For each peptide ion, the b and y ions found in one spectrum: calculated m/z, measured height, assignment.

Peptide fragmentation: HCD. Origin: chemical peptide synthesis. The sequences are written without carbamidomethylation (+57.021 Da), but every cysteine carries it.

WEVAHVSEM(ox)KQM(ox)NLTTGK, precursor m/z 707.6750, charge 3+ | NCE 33
147.1128 40 y1
204.1343 41 y2
305.1819 43 y3
316.1292 100 b2
406.2296 48 y4
415.1976 25 b3
592.2941 18 y10²⁺
623.2936 19 b5
633.3566 28 y6
671.3165 10 b11²⁺
700.3314 21 y12²⁺
722.3621 22 b6
780.3920 23 y7
809.3940 11 b7
818.3951 28 y14²⁺
853.9136 18 y15²⁺
903.4479 24 y16²⁺
908.4506 23 y8
938.4366 14 b8
967.9692 13 y17²⁺
1399.6555 9 y12

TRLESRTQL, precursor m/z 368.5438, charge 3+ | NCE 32
132.1019 42 y1
258.1561 100 b2
259.1583 10 y4²⁺
361.2082 3 y3
371.2401 57 b3
372.2116 85 b6²⁺
422.7354 34 b7²⁺
423.7376 3 y7²⁺
486.7647 63 b8²⁺
500.2827 51 b4
517.3093 4 y4
587.3148 75 b5
604.3413 34 y5
844.4636 3 b7

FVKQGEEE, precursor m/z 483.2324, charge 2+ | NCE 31
148.0604 40 y1
247.1441 18 b2
503.2976 8 b4
591.2256 7 y5
689.3617 10 b6
719.3206 100 y6
818.4043 27 b7

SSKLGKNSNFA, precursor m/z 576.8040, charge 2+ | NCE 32
175.0713 23 b2
237.1234 53 y2
303.1663 27 b3
401.7245 25 b8²⁺
416.2504 81 b4
458.7460 15 b9²⁺
473.2718 18 b5
489.7720 22 y9²⁺
532.2802 20 b10²⁺
533.2880 10 y10²⁺
680.3362 16 y6
737.3577 100 y7
802.4418 16 b8
850.4418 80 y8
916.4847 48 b9
978.5367 24 y9

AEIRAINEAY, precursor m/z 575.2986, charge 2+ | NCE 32
182.0812 71 y1
201.0870 15 b2
253.1183 19 y2
327.7003 1 b6²⁺
384.7218 9 b7²⁺
449.2431 12 b8²⁺
470.2722 8 b4
541.3093 9 b5
654.3933 29 b6
768.4363 52 b7
836.4261 4 y7
897.4789 100 b8
949.5101 6 y8
968.5160 45 b9

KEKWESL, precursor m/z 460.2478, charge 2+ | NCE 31
132.1019 91 y1
219.1339 100 y2
258.1448 18 b2
386.2398 17 b3
394.7005 22 b6²⁺
534.2559 12 y4
572.3191 14 b4
662.3508 24 y5
701.3617 41 b5
788.3937 33 b6
791.3934 60 y6

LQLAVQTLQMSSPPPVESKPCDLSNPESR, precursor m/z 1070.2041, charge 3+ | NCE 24
242.1499 20 b2
355.2340 13 b3
426.2711 15 b4
525.3395 11 b5
759.8463 4 y13²⁺
802.4053 4 y7
867.5298 4 b8
906.4332 13 y16²⁺
954.9597 100 y17²⁺
998.4756 22 y18²⁺
1041.9917 33 y19²⁺
1107.5120 30 y20²⁺
1126.6289 9 b10
1171.5413 30 y21²⁺
1174.5157 9 y10
1228.0833 17 y22²⁺
1278.6071 28 y23²⁺
1342.6364 28 y24²⁺
1392.1705 22 y25²⁺
1427.6891 11 y26²⁺
1484.2312 17 y27²⁺

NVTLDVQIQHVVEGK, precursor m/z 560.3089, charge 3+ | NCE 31
147.1128 5 y1
204.1343 41 y2
214.1186 46 b2
315.1663 21 b3
333.1768 21 y3
432.2453 22 y4
455.2613 2 y8²⁺
519.2905 9 y9²⁺
531.3137 10 y5
568.8248 29 y10²⁺
626.3383 46 y11²⁺
668.3726 28 y6
682.8802 33 y12²⁺
733.4041 100 y13²⁺
738.3963 1 b13²⁺
796.4312 24 y7
909.5153 32 y8
1037.5739 25 y9
1136.6422 8 y10
1251.6692 19 y11

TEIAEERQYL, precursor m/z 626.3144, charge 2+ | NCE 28
132.1019 16 y1
231.0975 85 b2
295.1652 12 y2
344.1816 15 b3
415.2187 5 b4
479.2354 5 b8²⁺
511.2693 9 y8²⁺
544.2613 3 b5
579.3250 8 y4
708.3675 21 y5
829.4050 5 b7
837.4101 47 y6
908.4472 100 y7
957.4636 19 b8
1021.5313 69 y8
1120.5270 6 b9

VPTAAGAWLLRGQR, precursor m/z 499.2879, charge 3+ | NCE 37
175.1190 8 y1
197.1284 4 b2
360.1990 4 y3
464.7774 3 y7²⁺
500.2960 3 y8²⁺
528.8067 17 y9²⁺
564.3253 31 y10²⁺
599.8438 68 y11²⁺
650.3677 100 y12²⁺
698.8940 19 y13²⁺

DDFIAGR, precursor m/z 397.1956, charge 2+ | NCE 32
175.1190 35 y1
231.0612 25 b2
232.1404 14 y2
303.1775 100 y3
378.1296 4 b3
416.2616 72 y4
563.3300 45 y5
678.3569 2 y6

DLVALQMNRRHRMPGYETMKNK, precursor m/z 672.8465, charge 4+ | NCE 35
147.1128 64 y1
229.1183 95 b2
261.1557 69 y2
328.1867 25 b3
389.2507 8 y3
399.2238 8 b4
497.6089 5 b12³⁺
599.3297 8 b10²⁺
621.3389 5 y5
690.0157 21 b17³⁺
723.6983 18 b18³⁺
764.0541 10 y18³⁺
767.3785 22 b19³⁺
787.7332 25 y19³⁺
810.0768 100 b20³⁺
820.7560 21 y20³⁺
848.0911 27 b21³⁺
1085.0438 8 b18²⁺
1150.5641 11 b19²⁺